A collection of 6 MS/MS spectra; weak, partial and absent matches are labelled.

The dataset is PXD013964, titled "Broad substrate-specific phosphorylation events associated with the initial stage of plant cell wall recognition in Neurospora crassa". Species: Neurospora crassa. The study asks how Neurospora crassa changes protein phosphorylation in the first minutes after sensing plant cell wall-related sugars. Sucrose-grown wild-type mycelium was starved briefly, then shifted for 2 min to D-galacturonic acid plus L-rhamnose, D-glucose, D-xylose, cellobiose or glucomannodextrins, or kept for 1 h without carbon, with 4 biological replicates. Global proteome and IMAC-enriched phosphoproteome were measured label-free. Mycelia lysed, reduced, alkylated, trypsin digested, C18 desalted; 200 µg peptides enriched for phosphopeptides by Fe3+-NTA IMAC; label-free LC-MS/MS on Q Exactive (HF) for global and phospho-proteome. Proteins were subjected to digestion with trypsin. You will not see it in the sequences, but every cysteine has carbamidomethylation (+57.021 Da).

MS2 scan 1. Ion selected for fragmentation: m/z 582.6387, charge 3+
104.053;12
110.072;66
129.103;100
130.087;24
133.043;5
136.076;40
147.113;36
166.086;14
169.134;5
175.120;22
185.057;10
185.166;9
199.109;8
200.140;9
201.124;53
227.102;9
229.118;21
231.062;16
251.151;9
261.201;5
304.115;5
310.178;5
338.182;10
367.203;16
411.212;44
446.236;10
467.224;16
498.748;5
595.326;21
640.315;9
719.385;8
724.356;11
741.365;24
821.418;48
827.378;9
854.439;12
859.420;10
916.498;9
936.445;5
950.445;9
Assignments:
147.113 y1 +K
310.178 y2 +Y
367.203 y3 +G
640.315 y6 +AAM
741.365 y7 +T
854.439 y8 +L
231.062 b2 +DD
446.236 b8^2+
129.103 y1-H2O
130.087 y1-NH3
104.053 M immonium
110.072 H immonium
136.076 Y immonium
Best hit: DDAKKPVHLTAAMGYK isolated at M+1
Reliability: 90%
Lower-ranked matches: none in contention
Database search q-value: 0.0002 | Neutral mass: 1744.894 Da (M+1 peak)

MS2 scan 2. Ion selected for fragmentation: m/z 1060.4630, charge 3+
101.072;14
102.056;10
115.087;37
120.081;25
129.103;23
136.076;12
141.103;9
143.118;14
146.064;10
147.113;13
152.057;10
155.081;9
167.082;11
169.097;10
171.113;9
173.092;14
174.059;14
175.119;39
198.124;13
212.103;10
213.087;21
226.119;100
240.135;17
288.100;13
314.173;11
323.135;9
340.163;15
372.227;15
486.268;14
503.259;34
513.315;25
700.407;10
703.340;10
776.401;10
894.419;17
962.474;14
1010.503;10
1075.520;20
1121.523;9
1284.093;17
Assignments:
175.119 y1 +R
776.401 y6
1075.520 y10
894.419 y18-H3PO4^2+
102.056 a1
120.081 F immonium
136.076 Y immonium
Best hit: EYTRPSTAN(+0.98)SDAAS(+79.97)VSGSEIGGANPFDLER
Reliability: 25%
Lower-ranked matches: EYTRPS(+79.97)TANSDAASVSGSEIGGANPFDLER isolated at M+1, probability 5%; EYTRPSTANS(+79.97)DAASVSGSEIGGANPFDLER isolated at M+1, probability 5%
Neutral mass: 3178.367 Da

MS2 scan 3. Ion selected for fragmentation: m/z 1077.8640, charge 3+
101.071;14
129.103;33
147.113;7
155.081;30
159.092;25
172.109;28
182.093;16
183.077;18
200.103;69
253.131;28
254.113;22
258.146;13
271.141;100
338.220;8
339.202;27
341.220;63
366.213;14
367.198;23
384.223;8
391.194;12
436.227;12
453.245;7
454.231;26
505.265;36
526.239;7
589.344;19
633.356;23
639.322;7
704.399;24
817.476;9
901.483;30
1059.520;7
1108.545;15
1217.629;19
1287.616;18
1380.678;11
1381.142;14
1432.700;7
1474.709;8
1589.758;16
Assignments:
147.113 y1 +K
505.265 y4 +TEQ
253.131 y4^2+
633.356 y5 +K
704.399 y6 +A
817.476 y7 +I
1217.629 y11
1474.709 y13 +EQ
1589.758 y14 +D
1108.545 y20^2+
1287.616 y24^2+
1380.678 y25^2+ +W
200.103 b2 +QA
271.141 b3 +A
384.223 b4 +L
129.103 y1-H2O
258.146 y2-NH3
182.093 b2-H2O
183.077 b2-NH3
254.113 b3-NH3
366.213 b4-H2O
367.198 b4-NH3
453.245 b5-H2O
454.231 b5-NH3
639.322 b6-H2O
101.071 a1
172.109 a2
159.092 W immonium
Best hit: QAALSWGATEGQAELKDEQAAEEIAKTEQK isolated at M+1
Reliability: 90%
Lower-ranked matches: none in contention
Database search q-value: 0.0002 | Neutral mass: 3230.570 Da (M+1 peak)

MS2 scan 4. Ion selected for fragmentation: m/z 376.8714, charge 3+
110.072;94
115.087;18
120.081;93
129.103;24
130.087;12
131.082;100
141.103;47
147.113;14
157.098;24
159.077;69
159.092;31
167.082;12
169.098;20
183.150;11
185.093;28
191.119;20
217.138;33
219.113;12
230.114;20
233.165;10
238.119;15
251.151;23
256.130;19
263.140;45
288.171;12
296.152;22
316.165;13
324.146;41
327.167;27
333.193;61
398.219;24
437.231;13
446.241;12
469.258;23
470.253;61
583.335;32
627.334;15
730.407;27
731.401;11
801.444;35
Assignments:
147.113 y1 +K
333.193 y2 +W
470.253 y3 +H
583.335 y4 +L
730.407 y5 +F
801.444 y6 +A
169.098 b2 +AP
256.130 b3 +S
327.167 b4 +A
129.103 y1-H2O
130.087 y1-NH3
316.165 y2-NH3
238.119 b3-H2O
141.103 a2
131.082 int SA-CO
157.098 int PS-CO
159.077 int SA
167.082 int PS-H2O
185.093 int PS
191.119 int AF-CO
219.113 int AF
230.114 int SAA
251.151 int LH
296.152 int HW-CO
324.146 int HW
398.219 int FLH
437.231 int LHW
469.258 int AFLH
110.072 H immonium
120.081 F immonium
159.092 W immonium
Best hit: APSAAFLHWK isolated at M+1
Reliability: 99%
Lower-ranked matches: none in contention
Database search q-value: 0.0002 | Neutral mass: 1127.592 Da (M+1 peak)

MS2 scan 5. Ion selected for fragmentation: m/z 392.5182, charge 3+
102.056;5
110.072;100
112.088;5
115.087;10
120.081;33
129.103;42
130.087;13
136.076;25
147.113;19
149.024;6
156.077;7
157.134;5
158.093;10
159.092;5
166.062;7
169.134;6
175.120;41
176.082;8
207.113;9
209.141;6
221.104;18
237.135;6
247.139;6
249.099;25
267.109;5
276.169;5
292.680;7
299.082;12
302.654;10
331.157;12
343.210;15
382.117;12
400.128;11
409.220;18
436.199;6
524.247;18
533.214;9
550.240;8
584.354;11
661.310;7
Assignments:
175.120 y1 +R
409.220 y3 +SF
524.247 y4 +D
661.310 y5 +H
331.157 y5^2+
267.109 b2 +EH
158.093 y1-NH3
249.099 b2-H2O
102.056 a1
209.141 int HV-CO
237.135 int HV
110.072 H immonium
112.088 R-NH3 immonium
120.081 F immonium
Best hit: EHVFHDSFR isolated at M+2
Reliability: 99%
Lower-ranked matches: none in contention
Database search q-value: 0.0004 | Neutral mass: 1174.533 Da (M+2 peak)

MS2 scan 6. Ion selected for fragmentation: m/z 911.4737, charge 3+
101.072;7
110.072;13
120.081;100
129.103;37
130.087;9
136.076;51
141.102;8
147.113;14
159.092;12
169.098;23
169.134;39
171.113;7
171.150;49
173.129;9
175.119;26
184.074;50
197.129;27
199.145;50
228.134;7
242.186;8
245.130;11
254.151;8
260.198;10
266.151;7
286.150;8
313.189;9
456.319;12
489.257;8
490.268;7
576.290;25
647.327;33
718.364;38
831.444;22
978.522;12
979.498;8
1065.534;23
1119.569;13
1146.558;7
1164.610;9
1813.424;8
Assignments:
175.119 y1 +R
489.257 y3 +WQ
245.130 y3^2+
576.290 y4 +S
647.327 y5 +A
718.364 y6 +A
831.444 y7 +L
978.522 y8 +F
1065.534 y9 +S
1164.610 y10 +V
286.150 y2-NH3
169.134 int PV-CO
197.129 int PV
101.072 Q immonium
120.081 F immonium
136.076 Y immonium
159.092 W immonium
Best hit: GSPVSIATVNSYEFIVSFLAASWQR isolated at M+3
Reliability: 85%
Lower-ranked matches: none in contention
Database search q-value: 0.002 | Neutral mass: 2731.399 Da (M+3 peak)